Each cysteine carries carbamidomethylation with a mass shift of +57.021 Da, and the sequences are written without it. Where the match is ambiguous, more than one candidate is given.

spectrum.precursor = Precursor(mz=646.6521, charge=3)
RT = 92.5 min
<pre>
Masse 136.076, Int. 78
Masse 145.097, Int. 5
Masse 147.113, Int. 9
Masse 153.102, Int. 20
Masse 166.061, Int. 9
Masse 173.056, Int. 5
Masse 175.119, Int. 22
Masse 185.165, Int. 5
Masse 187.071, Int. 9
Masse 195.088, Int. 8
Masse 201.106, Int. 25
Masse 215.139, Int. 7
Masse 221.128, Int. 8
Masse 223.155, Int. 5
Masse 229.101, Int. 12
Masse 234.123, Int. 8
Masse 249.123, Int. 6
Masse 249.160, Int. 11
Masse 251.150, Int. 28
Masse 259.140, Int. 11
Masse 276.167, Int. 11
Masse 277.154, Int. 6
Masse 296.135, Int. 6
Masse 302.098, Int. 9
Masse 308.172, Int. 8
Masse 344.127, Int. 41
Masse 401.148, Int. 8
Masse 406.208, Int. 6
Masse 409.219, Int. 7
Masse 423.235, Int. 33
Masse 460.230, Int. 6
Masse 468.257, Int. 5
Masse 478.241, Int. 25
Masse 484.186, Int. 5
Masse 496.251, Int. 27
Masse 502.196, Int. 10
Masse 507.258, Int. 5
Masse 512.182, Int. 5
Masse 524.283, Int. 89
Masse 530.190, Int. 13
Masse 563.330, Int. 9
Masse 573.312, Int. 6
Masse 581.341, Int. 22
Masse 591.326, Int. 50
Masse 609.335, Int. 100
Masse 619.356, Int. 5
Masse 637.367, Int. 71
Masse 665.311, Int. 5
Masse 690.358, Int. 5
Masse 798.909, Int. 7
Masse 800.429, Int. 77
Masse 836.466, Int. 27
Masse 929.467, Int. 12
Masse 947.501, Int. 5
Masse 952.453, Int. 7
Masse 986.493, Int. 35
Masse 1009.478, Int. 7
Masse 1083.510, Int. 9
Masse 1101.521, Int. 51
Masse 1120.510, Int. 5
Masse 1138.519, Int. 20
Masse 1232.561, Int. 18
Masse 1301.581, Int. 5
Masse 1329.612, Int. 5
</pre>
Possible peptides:
1. IHGTSIPMDGEYLTFTR - 99%
Monoisotopic mass: 1936.9353 Da; Explained intensity: 88%
Annotation:
<pre>
Masse 136.076, Int. 78 imm(Y)
Masse 145.097, Int. 5 ?
Masse 147.113, Int. 9 ?
Masse 153.102, Int. 20 ?
Masse 166.061, Int. 9 ?
Masse 173.056, Int. 5 int DG
Masse 175.119, Int. 22 y1
Masse 185.165, Int. 5 ?
Masse 187.071, Int. 9 int GE
Masse 195.088, Int. 8 int HG
Masse 201.106, Int. 25 int PM-28
Masse 215.139, Int. 7 int LT
Masse 221.128, Int. 8 int TF-28
Masse 223.155, Int. 5 a2
Masse 229.101, Int. 12 int PM
Masse 234.123, Int. 8 ?
Masse 249.123, Int. 6 int TF
Masse 249.160, Int. 11 int YL-28
Masse 251.150, Int. 28 b2
Masse 259.140, Int. 11 y2-17
Masse 276.167, Int. 11 y2
Masse 277.154, Int. 6 int YL
Masse 296.135, Int. 6 int HGT
Masse 302.098, Int. 9 int DGE
Masse 308.172, Int. 8 b3
Masse 344.127, Int. 41 int PMD
Masse 401.148, Int. 8 int PMDG
Masse 406.208, Int. 6 y3-17
Masse 409.219, Int. 7 b4
Masse 423.235, Int. 33 y3
Masse 460.230, Int. 6 ?
Masse 468.257, Int. 5 a5
Masse 478.241, Int. 25 b5-18
Masse 484.186, Int. 5 ?
Masse 496.251, Int. 27 b5
Masse 502.196, Int. 10 ?
Masse 507.258, Int. 5 y4-17
Masse 512.182, Int. 5 ?
Masse 524.283, Int. 89 y4
Masse 530.190, Int. 13 int PMDGE
Masse 563.330, Int. 9 ?
Masse 573.312, Int. 6 ?
Masse 581.341, Int. 22 a6
Masse 591.326, Int. 50 b6-18
Masse 609.335, Int. 100 b6
Masse 619.356, Int. 5 y5-18
Masse 637.367, Int. 71 y5
Masse 665.311, Int. 5 y11^2+
Masse 690.358, Int. 5 ?
Masse 798.909, Int. 7 ?
Masse 800.429, Int. 77 y6
Masse 836.466, Int. 27 ?
Masse 929.467, Int. 12 y7
Masse 947.501, Int. 5 ?
Masse 952.453, Int. 7 b9
Masse 986.493, Int. 35 y8
Masse 1009.478, Int. 7 b10
Masse 1083.510, Int. 9 y9-18
Masse 1101.521, Int. 51 y9
Masse 1120.510, Int. 5 b11-18
Masse 1138.519, Int. 20 b11
Masse 1232.561, Int. 18 y10
Masse 1301.581, Int. 5 b12
Masse 1329.612, Int. 5 y11
</pre>

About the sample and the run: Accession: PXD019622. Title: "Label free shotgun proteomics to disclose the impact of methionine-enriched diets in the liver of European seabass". The sample was sourced from Dicentrarchus labrax. Proteins were cut into peptides with trypsin. Instrument = Q Exactive.